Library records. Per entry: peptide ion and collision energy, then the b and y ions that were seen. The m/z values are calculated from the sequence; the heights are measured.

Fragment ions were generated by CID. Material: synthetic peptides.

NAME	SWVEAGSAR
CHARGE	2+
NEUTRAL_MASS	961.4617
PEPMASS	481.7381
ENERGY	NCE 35
|Ion m/z|Rel. Int.|annotation|
|:---|:---|:---|
|175.119|2|y1|
|246.156|20|y2|
|274.119|61|b2|
|333.188|4|y3|
|345.182|3|y7 2+|
|373.187|24|b3|
|390.210|30|y4|
|438.222|3|y8 2+|
|461.247|22|y5|
|502.230|9|b4|
|573.267|19|b5|
|590.289|57|y6|
|630.288|3|b6|
|689.358|100|y7|
|717.320|2|b7|
|788.357|1|b8|

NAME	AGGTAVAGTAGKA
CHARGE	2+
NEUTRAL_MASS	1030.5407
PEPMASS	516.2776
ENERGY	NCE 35
|Ion m/z|Rel. Int.|annotation|
|:---|:---|:---|
|186.087|5|b3|
|218.150|2|y2|
|275.171|11|y3|
|287.135|6|b4|
|288.161|1|y7 2+|
|346.208|9|y4|
|358.172|16|b5|
|423.738|4|y10 2+|
|447.256|8|y5|
|452.248|5|y11 2+|
|457.241|46|b6|
|471.754|41|b12 2+|
|480.759|6|y12 2+|
|504.278|100|y6|
|528.278|18|b7|
|575.315|62|y7|
|585.299|12|b8|
|674.383|43|y8|
|686.347|6|b9|
|745.420|20|y9|
|757.384|8|b10|
|814.405|7|b11|
|846.468|5|y10|
|903.489|4|y11|
|942.500|1|b12|
|960.511|2|y12|

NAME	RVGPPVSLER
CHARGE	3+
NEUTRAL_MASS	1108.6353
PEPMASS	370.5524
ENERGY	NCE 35
|Ion m/z|Rel. Int.|annotation|
|:---|:---|:---|
|175.119|3|y1|
|205.629|15|b4 2+|
|209.126|2|y3 2+|
|252.642|26|y4 2+|
|254.156|100|b5 2+|
|256.177|1|b2|
|302.177|13|y5 2+|
|304.162|58|y2|
|313.198|17|b3|
|347.206|19|b7 2+|
|350.703|3|y6 2+|
|403.748|5|b8 2+|
|410.251|19|b4|
|417.246|12|y3|
|427.740|3|y8 2+|
|468.269|9|b9 2+|
|504.278|91|y4|
|507.304|2|b5|
|603.346|7|y5|
|606.372|14|b6|
|693.404|1|b7|
|700.399|3|y6|

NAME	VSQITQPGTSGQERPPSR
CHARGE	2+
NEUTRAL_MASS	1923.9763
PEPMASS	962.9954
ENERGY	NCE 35
|Ion m/z|Rel. Int.|annotation|
|:---|:---|:---|
|315.166|6|b3|
|359.204|4|y3|
|428.250|6|b4|
|456.257|100|y4|
|507.260|2|y9 2+|
|529.298|6|b5|
|557.784|4|y10 2+|
|586.294|4|y11 2+|
|612.358|49|y5|
|634.821|40|y12 2+|
|657.357|21|b6|
|698.850|6|y13 2+|
|741.400|6|y6|
|749.374|19|y14 2+|
|754.409|2|b7|
|805.916|15|y15 2+|
|869.459|8|y7|
|912.479|2|b9|
|913.461|6|y17 2+|
|926.480|9|y8|
|999.511|2|b10|
|1013.512|6|y9|
|1056.532|2|b11|
|1114.560|2|y10|
|1171.581|6|y11|
|1268.634|38|y12|
|1313.633|11|b13|
|1396.693|2|y13|
|1469.734|81|b14|
|1497.740|6|y14|
|1750.872|9|b17|

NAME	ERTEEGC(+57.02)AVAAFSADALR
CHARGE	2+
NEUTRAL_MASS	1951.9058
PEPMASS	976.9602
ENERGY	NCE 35
|Ion m/z|Rel. Int.|annotation|
|:---|:---|:---|
|286.151|1|b2|
|288.203|2|y2|
|359.240|41|y3|
|387.199|3|b3|
|461.243|2|y9 2+|
|474.267|6|y4|
|510.777|9|y10 2+|
|516.241|13|b4|
|545.304|3|y5|
|552.243|2|b10 2+|
|632.336|7|y6|
|645.284|23|b5|
|654.822|2|y13 2+|
|661.296|3|b12 2+|
|702.305|3|b6|
|704.812|4|b13 2+|
|719.343|2|y14 2+|
|740.330|2|b14 2+|
|779.405|16|y7|
|797.844|2|b15 2+|
|833.362|4|b16 2+|
|834.388|5|y16 2+|
|850.442|16|y8|
|862.336|5|b7|
|889.904|2|b17 2+|
|912.439|100|y17 2+|
|921.479|36|y9|
|933.373|18|b8|
|1020.547|17|y10|
|1032.442|9|b9|
|1091.584|14|y11|
|1103.479|11|b10|
|1174.516|9|b11|
|1251.615|5|y12|
|1308.636|61|y13|
|1321.584|9|b12|
|1408.616|3|b13|
|1437.679|22|y14|
|1479.653|8|b14|
|1566.722|6|y15|
|1594.680|90|b15|
|1665.717|5|b16|
|1667.769|14|y16|
|1778.801|12|b17|

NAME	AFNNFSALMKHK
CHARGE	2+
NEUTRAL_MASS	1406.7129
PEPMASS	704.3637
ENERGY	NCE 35
|Ion m/z|Rel. Int.|annotation|
|:---|:---|:---|
|219.113|4|b2|
|284.172|38|y2|
|333.156|8|b3|
|412.267|21|y3|
|447.199|33|b4|
|538.289|12|y9 2+|
|543.307|42|y4|
|594.267|38|b5|
|595.311|96|y10 2+|
|631.311|33|b11 2+|
|656.391|29|y5|
|668.845|17|y11 2+|
|681.299|8|b6|
|727.428|25|y6|
|752.336|4|b7|
|814.460|100|y7|
|865.420|17|b8|
|961.529|46|y8|
|996.461|17|b9|
|1075.572|25|y9|
|1124.556|21|b10|
|1189.615|17|y10|

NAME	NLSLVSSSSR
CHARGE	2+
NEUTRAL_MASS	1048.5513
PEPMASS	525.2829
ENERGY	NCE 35
|Ion m/z|Rel. Int.|annotation|
|:---|:---|:---|
|175.119|4|y1|
|228.134|38|b2|
|262.151|8|y2|
|315.166|10|b3|
|349.183|22|y3|
|411.719|16|y8 2+|
|428.250|10|b4|
|436.215|29|y4|
|468.261|5|y9 2+|
|614.351|17|b6|
|622.315|58|y6|
|701.383|5|b7|
|735.400|30|y7|
|788.415|5|b8|
|822.432|100|y8|
|875.447|4|b9|

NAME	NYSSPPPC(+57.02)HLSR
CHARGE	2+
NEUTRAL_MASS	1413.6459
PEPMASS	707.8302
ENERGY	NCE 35
|Ion m/z|Rel. Int.|annotation|
|:---|:---|:---|
|262.151|2|y2|
|278.114|18|b2|
|365.146|3|b3|
|375.235|2|y3|
|385.192|3|y6 2+|
|433.719|24|y7 2+|
|452.178|2|b4|
|482.245|88|y8 2+|
|512.294|3|y4|
|525.761|13|y9 2+|
|549.230|2|b5|
|569.277|13|y10 2+|
|577.258|6|b10 2+|
|620.774|1|b11 2+|
|646.283|3|b6|
|650.809|7|y11 2+|
|672.325|4|y5|
|769.377|9|y6|
|866.430|21|y7|
|903.367|2|b8|
|963.483|100|y8|
|1040.425|2|b9|
|1050.515|19|y9|
|1137.547|16|y10|
|1153.510|3|b10|
|1240.542|2|b11|

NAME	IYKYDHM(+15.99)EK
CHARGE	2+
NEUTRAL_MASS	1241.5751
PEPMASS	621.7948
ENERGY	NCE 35
|Ion m/z|Rel. Int.|annotation|
|:---|:---|:---|
|276.155|3|y2|
|277.155|4|b2|
|405.250|3|b3|
|419.674|1|y6 2+|
|423.191|2|y3|
|483.721|14|y7 2+|
|484.221|7|b7 2+|
|548.742|10|b8 2+|
|560.250|17|y4|
|565.253|14|y8 2+|
|568.313|100|b4|
|675.277|7|y5|
|683.340|8|b5|
|820.399|4|b6|
|838.340|16|y6|
|966.435|13|y7|
|967.434|8|b7|
|1096.477|6|b8|

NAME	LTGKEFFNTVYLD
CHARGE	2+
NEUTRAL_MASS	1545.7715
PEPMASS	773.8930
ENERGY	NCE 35
|Ion m/z|Rel. Int.|annotation|
|:---|:---|:---|
|247.129|9|y2|
|400.255|3|b4|
|410.192|26|y3|
|509.261|5|y4|
|519.766|1|b9 2+|
|529.298|6|b5|
|569.301|13|b10 2+|
|610.308|9|y5|
|638.316|8|y10 2+|
|650.832|60|b11 2+|
|666.827|6|y11 2+|
|676.366|31|b6|
|707.374|36|b12 2+|
|717.351|7|y12 2+|
|724.351|18|y6|
|823.435|26|b7|
|871.420|9|y7|
|937.478|17|b8|
|1018.488|3|y8|
|1038.526|14|b9|
|1137.594|100|b10|
|1147.531|2|y9|
|1300.657|38|b11|
|1332.647|5|y11|

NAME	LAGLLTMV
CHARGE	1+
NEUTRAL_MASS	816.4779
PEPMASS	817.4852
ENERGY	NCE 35
|Ion m/z|Rel. Int.|annotation|
|:---|:---|:---|
|242.150|2|b3|
|249.127|2|y2|
|350.174|3|y3|
|355.234|14|b4|
|463.258|8|y4|
|468.318|28|b5|
|569.366|65|b6|
|576.343|2|y5|
|633.364|7|y6|
|700.406|100|b7|
|704.401|1|y7|